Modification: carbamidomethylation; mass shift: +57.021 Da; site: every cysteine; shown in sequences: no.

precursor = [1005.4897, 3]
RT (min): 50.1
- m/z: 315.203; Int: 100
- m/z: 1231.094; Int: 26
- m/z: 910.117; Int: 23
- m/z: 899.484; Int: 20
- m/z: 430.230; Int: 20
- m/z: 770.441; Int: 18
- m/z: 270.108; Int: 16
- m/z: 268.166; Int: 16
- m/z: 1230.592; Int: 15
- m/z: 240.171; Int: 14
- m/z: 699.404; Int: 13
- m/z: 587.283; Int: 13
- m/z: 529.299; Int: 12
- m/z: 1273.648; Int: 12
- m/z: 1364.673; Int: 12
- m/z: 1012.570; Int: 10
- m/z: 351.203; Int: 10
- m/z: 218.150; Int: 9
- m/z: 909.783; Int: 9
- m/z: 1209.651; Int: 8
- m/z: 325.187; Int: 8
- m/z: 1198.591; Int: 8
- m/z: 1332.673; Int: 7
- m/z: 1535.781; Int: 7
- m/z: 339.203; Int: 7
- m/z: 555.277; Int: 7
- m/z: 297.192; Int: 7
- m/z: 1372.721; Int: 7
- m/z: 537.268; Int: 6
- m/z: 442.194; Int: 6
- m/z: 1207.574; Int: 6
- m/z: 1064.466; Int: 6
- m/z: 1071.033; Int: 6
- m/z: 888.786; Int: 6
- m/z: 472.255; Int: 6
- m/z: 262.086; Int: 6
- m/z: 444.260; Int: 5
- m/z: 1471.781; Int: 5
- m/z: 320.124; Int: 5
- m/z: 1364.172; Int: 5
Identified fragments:
m/z 218.150: y2 +AK
m/z 315.203: y3 +P
m/z 430.230: y4 +D
m/z 529.299: y5 +V
m/z 699.404: y7 +GI
m/z 770.441: y8 +A
m/z 899.484: y9 +E
m/z 1012.570: y10 +I
m/z 1273.648: y12 +NM[+15.9949]
m/z 1372.721: y13 +V
m/z 1535.781: y14 +Y
m/z 1071.033: y19++
m/z 1230.592: y22++ +GFD
m/z 1364.172: y25++ +PGI
m/z 909.783: y25+++
m/z 442.194: b5
m/z 555.277: b6 +I
m/z 297.192: y3-H2O
m/z 1209.651: y12-CH4SO
m/z 1471.781: y14-CH4SO
m/z 1198.591: y22-CH4SO++
m/z 270.108: b3-H2O
m/z 537.268: b6-H2O
m/z 262.086: int. NM[+15.9949]
m/z 268.166: int. PGI
m/z 320.124: int. GFD
m/z 325.187: int. PGIG
m/z 472.255: int. PGIGF
m/z 587.283: int. PGIGFD
m/z 910.117: y25+++ iso1
m/z 1231.094: y22++ iso1
m/z 1364.673: y25++ iso1
Interpretation: ASEPGIGFDAYNEKYVNM[+15.9949]IEAGIVDPAK (99%)
PTMs: oxidation on M18
Monoisotopic mass: 3013.4379 Da
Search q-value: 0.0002
Protein: Chaperonin GroEL (groEL, P48212)
Neutral mass: 3013.447 Da
Order taken from the database: A1-E3, P4-G5, G7-D9, A10-K14, N17-M18, G22-I23, A27-K28

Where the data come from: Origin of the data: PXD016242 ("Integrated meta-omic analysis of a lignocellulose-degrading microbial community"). Experimental condition: organism: SEM1b microbial consortium (Ruminiclostridium thermocellum, Coprothermobacter proteolyticus, Methanothermobacter thermautotrophicus and others); material: cells from culture; medium: spruce cellulose medium; time: 23 h. The protease here was trypsin. Acquisition: HCD on Q Exactive.